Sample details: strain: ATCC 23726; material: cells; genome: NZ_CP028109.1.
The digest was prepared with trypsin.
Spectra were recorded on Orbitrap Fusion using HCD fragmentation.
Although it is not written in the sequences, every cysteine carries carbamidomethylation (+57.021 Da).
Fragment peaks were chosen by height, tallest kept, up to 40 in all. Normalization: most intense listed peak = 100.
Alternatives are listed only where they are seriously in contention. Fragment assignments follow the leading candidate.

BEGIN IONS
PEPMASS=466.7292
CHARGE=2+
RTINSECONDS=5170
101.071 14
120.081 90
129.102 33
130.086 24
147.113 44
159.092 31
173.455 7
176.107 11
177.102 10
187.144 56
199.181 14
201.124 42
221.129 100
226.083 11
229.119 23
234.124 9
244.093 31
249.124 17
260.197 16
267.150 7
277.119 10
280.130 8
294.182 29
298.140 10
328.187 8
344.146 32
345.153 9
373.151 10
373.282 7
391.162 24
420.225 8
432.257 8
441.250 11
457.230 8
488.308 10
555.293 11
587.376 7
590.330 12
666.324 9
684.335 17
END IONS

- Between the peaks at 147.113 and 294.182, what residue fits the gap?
  Taking the difference yields 147.069, in agreement with phenylalanine (F), residue mass 147.068.

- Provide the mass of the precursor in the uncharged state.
  Subtract 1.00728 from the m/z and multiply the result by 2: 931.444 Da.

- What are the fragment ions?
  y1 147.113; y2 294.182; y3 441.250; y4 555.293; y5 684.335; b2 249.124; y1-18 129.102; y1-17 130.086; y5-18 666.324; a2 221.129; int. EN-18 226.083; int. EN 244.093; int. FE 277.119; int. FEN-18 373.151; int. FEN 391.162; imm. F 120.081

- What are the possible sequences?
  - TFENFFK (99%)

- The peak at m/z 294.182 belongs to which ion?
  It is y2 at m/z 294.182: the last 2 residues (FK), charge 1+.

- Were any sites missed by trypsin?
  No missed cleavages.

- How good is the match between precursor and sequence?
  Using the theoretical m/z of 466.7293, one obtains an error of -0.1 ppm.